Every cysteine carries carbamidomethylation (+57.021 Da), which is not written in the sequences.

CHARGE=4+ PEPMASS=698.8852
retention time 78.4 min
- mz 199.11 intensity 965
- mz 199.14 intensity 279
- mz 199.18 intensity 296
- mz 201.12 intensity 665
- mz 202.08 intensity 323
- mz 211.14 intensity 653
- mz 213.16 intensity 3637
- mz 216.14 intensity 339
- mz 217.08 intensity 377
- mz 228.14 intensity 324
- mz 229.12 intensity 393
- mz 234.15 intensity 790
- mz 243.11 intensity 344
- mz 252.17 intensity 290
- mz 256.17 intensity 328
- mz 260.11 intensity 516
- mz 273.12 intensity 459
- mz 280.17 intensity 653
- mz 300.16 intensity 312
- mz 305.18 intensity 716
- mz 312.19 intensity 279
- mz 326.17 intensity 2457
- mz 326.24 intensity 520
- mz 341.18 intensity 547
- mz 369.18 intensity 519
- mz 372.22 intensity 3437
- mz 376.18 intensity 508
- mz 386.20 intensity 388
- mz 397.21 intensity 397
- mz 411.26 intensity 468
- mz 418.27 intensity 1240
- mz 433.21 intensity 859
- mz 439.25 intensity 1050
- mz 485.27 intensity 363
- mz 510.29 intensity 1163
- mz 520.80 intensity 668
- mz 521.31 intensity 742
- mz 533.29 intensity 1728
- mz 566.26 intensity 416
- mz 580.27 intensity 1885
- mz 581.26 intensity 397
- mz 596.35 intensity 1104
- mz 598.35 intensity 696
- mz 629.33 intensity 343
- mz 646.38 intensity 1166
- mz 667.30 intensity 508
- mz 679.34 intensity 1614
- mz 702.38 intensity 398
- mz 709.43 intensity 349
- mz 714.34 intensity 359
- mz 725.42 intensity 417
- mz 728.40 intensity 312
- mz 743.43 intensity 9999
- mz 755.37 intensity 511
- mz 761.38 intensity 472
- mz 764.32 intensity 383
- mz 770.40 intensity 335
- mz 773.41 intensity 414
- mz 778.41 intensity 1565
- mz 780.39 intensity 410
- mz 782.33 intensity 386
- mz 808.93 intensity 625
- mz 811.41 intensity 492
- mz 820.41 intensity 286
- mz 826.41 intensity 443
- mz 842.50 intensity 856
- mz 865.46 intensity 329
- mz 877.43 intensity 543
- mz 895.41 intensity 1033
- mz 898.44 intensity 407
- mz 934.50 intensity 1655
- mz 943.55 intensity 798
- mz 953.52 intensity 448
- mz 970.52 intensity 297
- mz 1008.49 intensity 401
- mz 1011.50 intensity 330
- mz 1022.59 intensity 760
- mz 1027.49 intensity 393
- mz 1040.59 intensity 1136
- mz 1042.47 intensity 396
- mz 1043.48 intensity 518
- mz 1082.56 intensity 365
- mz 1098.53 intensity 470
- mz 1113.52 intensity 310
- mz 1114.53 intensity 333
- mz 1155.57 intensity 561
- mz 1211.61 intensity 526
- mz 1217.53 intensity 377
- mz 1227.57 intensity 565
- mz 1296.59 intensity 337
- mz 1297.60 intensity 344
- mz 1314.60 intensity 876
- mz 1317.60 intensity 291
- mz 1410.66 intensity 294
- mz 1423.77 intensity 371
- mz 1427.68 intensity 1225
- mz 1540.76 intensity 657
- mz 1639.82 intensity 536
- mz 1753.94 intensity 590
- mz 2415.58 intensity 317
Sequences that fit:
  IVISNAFIDLHEASELPTVPIDLASK (99%)
Modified residues: none; Formula: C127H206N30O40; Monoisotopic mass: 2791.5008 Da; Error: +3.9 ppm; Backbone bonds with an ion: 14 of 25; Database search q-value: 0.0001; Neutral mass: 2791.512 Da
Interpreted peaks:
y7: 743.43
b2: 213.16
y7++: 372.22
int PID: 326.17
y5: 533.29
y4: 418.27
y6: 646.38
b5-NH3: 510.29
y10: 1040.59
int PIDL: 439.25
int PT: 199.11
y8: 842.50
y9: 943.55
y2: 234.15
y10-H2O: 1022.59
y10++ 13C: 521.31
y3: 305.18
b6: 598.35
y10++: 520.80
y4-NH3++: 201.12
int LP: 211.14
b15: 1639.82
b3: 326.24
b15-H2O++: 811.41
int LPTV: 411.26
int SNA: 273.12
y7-H2O: 725.42
int ID: 229.12
int ISNA: 386.20
int SE: 217.08
b13: 1423.77
y2-H2O: 216.14
int SN: 202.08
b7-NH3: 728.40
int DLA: 300.16
b15++: 820.41
int LPT: 312.19
Probable second peptide in the scan: GMAMNLDVDNVGVVVFGNDK [z=3] - b3 260.11, y3 376.18, y4 433.21, y5 580.27, y6 679.34, y7 778.41, y9 934.50, b12 1217.53

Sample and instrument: The protease used was trypsin. Fragmentation was carried out by HCD.